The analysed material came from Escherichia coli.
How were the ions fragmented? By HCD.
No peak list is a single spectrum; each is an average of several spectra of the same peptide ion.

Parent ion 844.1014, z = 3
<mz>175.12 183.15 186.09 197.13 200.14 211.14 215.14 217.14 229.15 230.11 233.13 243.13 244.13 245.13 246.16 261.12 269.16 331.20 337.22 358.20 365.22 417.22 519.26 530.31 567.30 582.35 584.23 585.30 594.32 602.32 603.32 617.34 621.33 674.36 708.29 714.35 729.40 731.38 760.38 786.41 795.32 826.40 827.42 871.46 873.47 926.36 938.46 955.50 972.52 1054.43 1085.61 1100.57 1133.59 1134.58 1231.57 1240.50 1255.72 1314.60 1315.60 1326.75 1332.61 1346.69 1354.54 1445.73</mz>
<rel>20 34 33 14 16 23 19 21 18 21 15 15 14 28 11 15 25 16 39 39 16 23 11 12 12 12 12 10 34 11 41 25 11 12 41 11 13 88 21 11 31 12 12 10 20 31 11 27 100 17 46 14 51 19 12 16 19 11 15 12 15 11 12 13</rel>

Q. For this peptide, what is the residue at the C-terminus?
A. Arginine, symbol R.

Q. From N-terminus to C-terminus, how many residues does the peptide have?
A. Number of residues: 24.

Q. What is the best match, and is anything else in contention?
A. LTFTGTPDNQEAGLIQINSINGAR
Confidence: 99%
Close rivals: none

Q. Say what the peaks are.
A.
175.12 y1
197.13 b2-H2O
215.14 b2
246.16 y2
417.22 y4
530.31 y5
584.23 internal PDNQE
603.32 b6-H2O
617.34 y6
621.33 b6
714.35 y7-NH3
731.38 y7
955.50 y18 2+
972.52 y9
1085.61 y10
1255.72 y12
1314.60 b13-H2O
1315.60 b13-H2O M+1
1326.75 y13
1332.61 b13

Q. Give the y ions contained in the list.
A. y1, y2, y4, y5, y6, y7, y9, y10, y12, y13 and y18.

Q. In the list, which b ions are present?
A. b2, b6 and b13.